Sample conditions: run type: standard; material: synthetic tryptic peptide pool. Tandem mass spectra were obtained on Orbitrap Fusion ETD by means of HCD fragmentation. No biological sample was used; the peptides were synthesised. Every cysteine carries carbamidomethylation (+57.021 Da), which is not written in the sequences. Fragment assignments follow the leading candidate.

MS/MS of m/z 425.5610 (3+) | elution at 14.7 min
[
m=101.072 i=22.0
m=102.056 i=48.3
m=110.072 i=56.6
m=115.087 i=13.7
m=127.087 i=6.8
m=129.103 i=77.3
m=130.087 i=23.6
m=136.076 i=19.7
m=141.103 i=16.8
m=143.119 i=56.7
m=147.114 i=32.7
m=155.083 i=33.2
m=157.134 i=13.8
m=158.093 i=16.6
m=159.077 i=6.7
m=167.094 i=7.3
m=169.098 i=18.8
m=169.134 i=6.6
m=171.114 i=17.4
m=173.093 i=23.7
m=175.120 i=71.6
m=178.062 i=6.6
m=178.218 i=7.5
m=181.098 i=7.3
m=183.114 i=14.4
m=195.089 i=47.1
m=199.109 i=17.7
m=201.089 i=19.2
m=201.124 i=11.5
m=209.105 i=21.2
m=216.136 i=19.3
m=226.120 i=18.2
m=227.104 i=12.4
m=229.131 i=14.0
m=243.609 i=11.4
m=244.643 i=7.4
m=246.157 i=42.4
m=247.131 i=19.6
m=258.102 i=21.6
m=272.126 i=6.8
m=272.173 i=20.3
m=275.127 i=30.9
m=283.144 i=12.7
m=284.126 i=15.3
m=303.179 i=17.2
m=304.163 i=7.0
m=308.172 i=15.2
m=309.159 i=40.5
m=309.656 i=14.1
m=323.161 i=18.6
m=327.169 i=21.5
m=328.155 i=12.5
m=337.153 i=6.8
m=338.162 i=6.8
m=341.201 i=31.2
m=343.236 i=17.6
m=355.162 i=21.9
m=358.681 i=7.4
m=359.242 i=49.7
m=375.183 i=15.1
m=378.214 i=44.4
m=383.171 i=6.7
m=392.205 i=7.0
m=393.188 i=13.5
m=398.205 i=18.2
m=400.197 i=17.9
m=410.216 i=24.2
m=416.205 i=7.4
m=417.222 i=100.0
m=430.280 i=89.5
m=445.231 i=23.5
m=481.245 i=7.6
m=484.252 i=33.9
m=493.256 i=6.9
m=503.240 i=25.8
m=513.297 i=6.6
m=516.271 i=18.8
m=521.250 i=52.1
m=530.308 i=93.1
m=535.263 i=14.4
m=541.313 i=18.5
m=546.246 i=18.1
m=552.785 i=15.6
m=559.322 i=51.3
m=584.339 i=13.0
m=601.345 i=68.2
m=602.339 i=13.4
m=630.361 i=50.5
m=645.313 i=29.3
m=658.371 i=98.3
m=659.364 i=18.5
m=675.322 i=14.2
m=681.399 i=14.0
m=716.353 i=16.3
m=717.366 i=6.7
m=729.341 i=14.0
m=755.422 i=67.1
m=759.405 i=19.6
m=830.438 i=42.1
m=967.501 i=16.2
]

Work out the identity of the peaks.
imm(E) at 102.056, imm(H) at 110.072, a(2) at 143.119, y(1)-NH3 at 158.093, b(2) at 171.114, y(1) at 175.120, y(2)-NH3 at 229.131, y(2) at 246.157, int. AEA at 272.126, b(3) at 308.172, b(6)++ at 323.161, b(7)++ at 358.681, y(3) at 359.242, y(4) at 430.280, b(4) at 445.231, y(9)++ at 484.252, b(5) at 516.271, y(5)-H2O at 541.313, y(10)++ at 552.785, y(5) at 559.322, y(6) at 630.361, b(6) at 645.313, b(7) at 716.353, b(7) 13C at 717.366, y(7) at 759.405, y(8) at 830.438, y(9) at 967.501

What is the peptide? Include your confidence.
AVHHAEAEALAR (confident)

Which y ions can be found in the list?
y1, y2, y3, y4, y5, y6, y7, y8, y9 and y10.